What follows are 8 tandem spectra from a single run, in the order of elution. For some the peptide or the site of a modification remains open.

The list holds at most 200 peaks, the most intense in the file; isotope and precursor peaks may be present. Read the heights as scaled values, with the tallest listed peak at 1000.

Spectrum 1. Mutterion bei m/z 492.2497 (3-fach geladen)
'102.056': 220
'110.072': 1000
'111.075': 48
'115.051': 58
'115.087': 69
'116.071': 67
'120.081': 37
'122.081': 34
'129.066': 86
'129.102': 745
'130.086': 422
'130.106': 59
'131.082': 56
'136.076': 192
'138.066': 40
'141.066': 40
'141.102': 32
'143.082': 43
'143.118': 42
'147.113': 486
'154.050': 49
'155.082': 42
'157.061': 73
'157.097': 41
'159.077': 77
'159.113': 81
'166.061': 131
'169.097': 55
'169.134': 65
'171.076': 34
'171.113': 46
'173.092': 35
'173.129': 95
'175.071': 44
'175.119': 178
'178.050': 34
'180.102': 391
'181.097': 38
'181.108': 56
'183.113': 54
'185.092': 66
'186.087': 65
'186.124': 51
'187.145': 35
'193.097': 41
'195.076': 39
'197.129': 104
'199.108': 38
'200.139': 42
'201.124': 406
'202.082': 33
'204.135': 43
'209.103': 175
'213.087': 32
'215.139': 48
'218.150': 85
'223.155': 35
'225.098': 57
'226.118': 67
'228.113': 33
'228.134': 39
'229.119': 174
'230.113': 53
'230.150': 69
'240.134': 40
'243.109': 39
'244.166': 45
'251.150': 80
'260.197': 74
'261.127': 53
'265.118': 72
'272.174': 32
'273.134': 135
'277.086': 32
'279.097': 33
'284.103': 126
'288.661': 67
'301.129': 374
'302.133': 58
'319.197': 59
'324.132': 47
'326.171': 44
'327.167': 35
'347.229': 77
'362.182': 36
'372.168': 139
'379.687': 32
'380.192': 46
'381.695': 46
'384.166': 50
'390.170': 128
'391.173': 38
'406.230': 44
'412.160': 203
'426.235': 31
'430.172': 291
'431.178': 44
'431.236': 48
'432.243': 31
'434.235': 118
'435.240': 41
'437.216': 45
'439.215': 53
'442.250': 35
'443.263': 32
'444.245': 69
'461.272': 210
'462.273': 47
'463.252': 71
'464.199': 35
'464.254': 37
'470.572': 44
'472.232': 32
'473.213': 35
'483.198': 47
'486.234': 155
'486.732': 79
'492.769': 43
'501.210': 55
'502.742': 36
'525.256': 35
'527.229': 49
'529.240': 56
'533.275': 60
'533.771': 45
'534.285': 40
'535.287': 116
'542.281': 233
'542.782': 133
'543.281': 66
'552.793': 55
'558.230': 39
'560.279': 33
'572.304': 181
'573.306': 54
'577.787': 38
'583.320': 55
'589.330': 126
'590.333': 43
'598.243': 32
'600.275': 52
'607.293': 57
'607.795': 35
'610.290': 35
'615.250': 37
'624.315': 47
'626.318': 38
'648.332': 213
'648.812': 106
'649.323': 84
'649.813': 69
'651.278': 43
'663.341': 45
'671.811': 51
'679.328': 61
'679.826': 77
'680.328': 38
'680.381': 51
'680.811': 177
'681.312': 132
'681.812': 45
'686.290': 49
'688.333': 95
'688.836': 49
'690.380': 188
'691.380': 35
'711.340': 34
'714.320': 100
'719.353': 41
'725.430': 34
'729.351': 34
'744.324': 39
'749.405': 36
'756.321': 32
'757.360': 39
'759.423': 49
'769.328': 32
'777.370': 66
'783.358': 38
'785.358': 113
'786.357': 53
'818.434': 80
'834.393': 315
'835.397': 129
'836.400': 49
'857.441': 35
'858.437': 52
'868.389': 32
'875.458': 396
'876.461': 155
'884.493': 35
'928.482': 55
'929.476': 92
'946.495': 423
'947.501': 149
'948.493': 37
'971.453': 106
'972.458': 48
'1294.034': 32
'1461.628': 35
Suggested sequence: VEYHAGGATQNSIK (confidence 0.99)
Mods: none; Chemical formula: C63H99N19O22; Taxon: Sparus aurata; Observed mass: 1473.727 Da
Ions assigned:
- 147.113: y_1
- 260.197: y_2
- 347.229: y_3
- 461.272: y_4
- 589.330: y_5
- 690.380: y_6
- 818.434: y_8
- 875.458: y_9
- 946.495: y_10
- 542.281: y_11^2+
- 688.333: y_13^2+
- 229.119: b_2
- 529.240: b_4
- 600.275: b_5
- 714.320: b_7
- 785.358: b_8
- 129.102: y_1-H2O
- 130.086: y_1-NH3
- 443.263: y_4-H2O
- 444.245: y_4-NH3
- 572.304: y_5-NH3
- 857.441: y_9-H2O
- 858.437: y_9-NH3
- 928.482: y_10-H2O
- 929.476: y_10-NH3
- 533.275: y_11-H2O^2+
- 533.771: y_11-NH3^2+
- 679.328: y_13-H2O^2+
- 679.826: y_13-NH3^2+
- 868.389: b_9-H2O
- 201.124: a_2
- 757.360: a_8
- 115.051: internal-GG
- 129.066: internal-AG
- 155.082: internal-AT-H2O
- 173.092: internal-AT
- 181.108: internal-HA-CO
- 186.087: internal-AGG
- 202.082: internal-NS
- 209.103: internal-HA
- 230.113: internal-TQ
- 243.109: internal-QN
- 273.134: internal-YH-CO
- 301.129: internal-YH
- 372.168: internal-YHA
- 412.160: internal-EYH-H2O
- 430.172: internal-EYH
- 501.210: internal-EYHA
- 102.056: immonium E
- 110.072: immonium H
- 136.076: immonium Y
- 111.075: immonium H isotope
- 130.106: y_1-H2O isotope
- 302.133: internal-YH isotope
- 431.178: internal-EYH isotope
- 462.273: y_4 isotope
- 542.782: y_11^2+ isotope
- 543.281: y_11^2+ 2nd isotope
- 573.306: y_5-NH3 isotope
- 590.333: y_5 isotope
- 680.328: y_13-NH3^2+ isotope
- 688.836: y_13^2+ isotope
- 691.380: y_6 isotope
- 786.357: b_8 isotope
- 876.461: y_9 isotope
- 947.501: y_10 isotope

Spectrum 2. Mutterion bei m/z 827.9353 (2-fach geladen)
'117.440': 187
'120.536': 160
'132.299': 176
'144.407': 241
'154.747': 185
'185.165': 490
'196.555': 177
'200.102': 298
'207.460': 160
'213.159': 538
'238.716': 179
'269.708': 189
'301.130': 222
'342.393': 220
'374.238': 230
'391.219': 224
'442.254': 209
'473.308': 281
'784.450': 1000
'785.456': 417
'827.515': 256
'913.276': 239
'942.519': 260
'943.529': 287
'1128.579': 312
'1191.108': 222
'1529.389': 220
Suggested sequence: IVAQDGEGTPVDVQVK (confidence 0.90)
Mods: none; Chemical formula: C71H119N19O26; Taxon: Sparus aurata; Observed mass: 1653.856 Da
Ions assigned:
- 374.238: y_3
- 473.308: y_4
- 784.450: y_7
- 942.519: y_9
- 1128.579: y_11
- 213.159: b_2
- 185.165: a_2
- 200.102: internal-AQ
- 785.456: y_7 isotope
- 943.529: y_9 isotope

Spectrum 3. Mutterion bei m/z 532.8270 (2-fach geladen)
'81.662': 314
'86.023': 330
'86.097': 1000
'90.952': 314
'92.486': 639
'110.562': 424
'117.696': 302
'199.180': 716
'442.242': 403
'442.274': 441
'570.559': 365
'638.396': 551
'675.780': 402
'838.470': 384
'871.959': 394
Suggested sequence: LIAEPVPGIR (confidence 0.90)
Mods: none; Chemical formula: C49H85N13O13; Taxon: Sparus aurata; Observed mass: 1063.639 Da
Ions assigned:
- 442.274: y_4
- 638.396: y_6
- 838.470: y_8
- 199.180: a_2
- 86.097: immonium L/I

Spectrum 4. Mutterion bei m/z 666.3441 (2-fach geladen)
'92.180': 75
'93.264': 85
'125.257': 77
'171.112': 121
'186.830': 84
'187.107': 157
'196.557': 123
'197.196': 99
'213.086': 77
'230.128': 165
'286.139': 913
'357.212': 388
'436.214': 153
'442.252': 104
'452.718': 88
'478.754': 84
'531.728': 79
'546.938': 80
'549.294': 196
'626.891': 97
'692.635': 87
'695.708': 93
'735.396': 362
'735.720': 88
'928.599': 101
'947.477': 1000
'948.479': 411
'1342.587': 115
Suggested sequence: LGDVPDSVLSSSR (confidence 0.99)
Mods: none; Chemical formula: C55H94N16O22; Taxon: Sparus aurata; Observed mass: 1330.674 Da
Ions assigned:
- 436.214: y_4
- 549.294: y_5
- 735.396: y_7
- 947.477: y_9
- 171.112: b_2
- 286.139: b_3
- 187.107: internal-SV
- 213.086: internal-PD
- 948.479: y_9 isotope

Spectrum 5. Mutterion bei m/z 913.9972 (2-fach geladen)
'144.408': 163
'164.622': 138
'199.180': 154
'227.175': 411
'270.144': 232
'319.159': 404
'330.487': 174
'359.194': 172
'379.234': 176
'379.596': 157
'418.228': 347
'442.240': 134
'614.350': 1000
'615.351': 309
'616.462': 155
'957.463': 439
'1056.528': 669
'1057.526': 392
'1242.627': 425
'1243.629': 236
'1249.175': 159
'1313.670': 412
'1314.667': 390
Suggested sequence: LITSVASVVNNDPVVGDK (confidence 0.90)
Mods: none; Chemical formula: C79H135N21O28; Taxon: Sparus aurata; Observed mass: 1825.980 Da
Ions assigned:
- 319.159: y_3
- 418.228: y_4
- 614.350: y_6
- 957.463: y_9
- 1056.528: y_10
- 1242.627: y_12
- 1313.670: y_13
- 227.175: b_2
- 199.180: a_2
- 359.194: internal-TSVA
- 615.351: y_6 isotope
- 1057.526: y_10 isotope
- 1243.629: y_12 isotope
- 1314.667: y_13 isotope

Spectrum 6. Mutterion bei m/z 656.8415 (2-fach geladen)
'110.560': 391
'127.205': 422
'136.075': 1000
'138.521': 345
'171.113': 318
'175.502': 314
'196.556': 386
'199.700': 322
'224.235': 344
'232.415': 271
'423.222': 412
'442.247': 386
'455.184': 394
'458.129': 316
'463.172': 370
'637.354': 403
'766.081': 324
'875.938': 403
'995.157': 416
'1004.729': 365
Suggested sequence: LGYDNITIFEK (confidence 0.90)
Mods: none; Chemical formula: C61H93N13O19; Taxon: Sparus aurata; Observed mass: 1311.668 Da
Ions assigned:
- 423.222: y_3
- 637.354: y_5
- 171.113: b_2
- 136.075: immonium Y

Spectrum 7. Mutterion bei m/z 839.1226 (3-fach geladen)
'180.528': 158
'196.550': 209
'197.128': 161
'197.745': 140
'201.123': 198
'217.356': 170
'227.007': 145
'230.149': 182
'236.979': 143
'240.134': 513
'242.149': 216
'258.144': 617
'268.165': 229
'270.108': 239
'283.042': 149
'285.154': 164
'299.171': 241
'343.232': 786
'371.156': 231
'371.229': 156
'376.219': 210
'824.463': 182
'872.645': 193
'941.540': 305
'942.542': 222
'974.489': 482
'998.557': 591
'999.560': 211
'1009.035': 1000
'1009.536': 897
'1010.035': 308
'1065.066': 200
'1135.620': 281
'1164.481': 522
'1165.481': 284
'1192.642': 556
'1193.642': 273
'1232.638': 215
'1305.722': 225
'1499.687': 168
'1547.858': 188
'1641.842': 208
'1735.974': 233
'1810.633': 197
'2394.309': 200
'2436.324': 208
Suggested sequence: LSGIQPGDTVLELGHGPGLGLQSAAK (confidence 0.90)
Mods: none; Chemical formula: C110H183N31O36; Taxon: Sparus aurata; Observed mass: 2514.346 Da
Ions assigned:
- 376.219: y_4
- 941.540: y_10
- 998.557: y_11
- 1135.620: y_12
- 1192.642: y_13
- 1305.722: y_14
- 1547.858: y_16
- 1009.035: y_21^2+
- 201.123: b_2
- 258.144: b_3
- 371.229: b_4
- 240.134: b_3-H2O
- 230.149: a_3
- 343.232: a_4
- 242.149: internal-IQ
- 268.165: internal-PGL
- 270.108: internal-PGD
- 299.171: internal-GIQ
- 371.156: internal-PGDT
- 942.542: y_10 isotope
- 999.560: y_11 isotope
- 1009.536: y_21^2+ isotope
- 1010.035: y_21^2+ 2nd isotope
- 1193.642: y_13 isotope

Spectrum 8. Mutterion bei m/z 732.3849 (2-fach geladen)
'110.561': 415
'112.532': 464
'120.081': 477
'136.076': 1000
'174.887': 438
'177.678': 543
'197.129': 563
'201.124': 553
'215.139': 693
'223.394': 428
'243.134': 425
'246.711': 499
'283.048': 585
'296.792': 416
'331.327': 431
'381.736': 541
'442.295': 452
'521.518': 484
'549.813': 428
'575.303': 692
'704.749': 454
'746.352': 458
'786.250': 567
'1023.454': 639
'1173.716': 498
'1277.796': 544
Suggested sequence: ELYEQLIEVAEK (confidence 0.60)
Observed mass: 1462.755 Da
Ions assigned:
- 575.303: y_5
- 243.134: b_2
- 215.139: a_2
- 136.076: immonium Y

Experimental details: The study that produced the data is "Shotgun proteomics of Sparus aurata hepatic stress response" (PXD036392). Taxonomy: Sparus aurata. Label-free shotgun proteomics of gilthead seabream liver to characterise the hepatic stress response. Three separate trials (overcrowding, repeated net handling with air exposure, and hypoxia) each compared a control group with a challenged group in triplicate tanks, with two fish sampled per tank. The sample: material: liver; trial: hypoxia; time: 48 h. Digestion of the proteins employed trypsin. MS instrument: Q Exactive.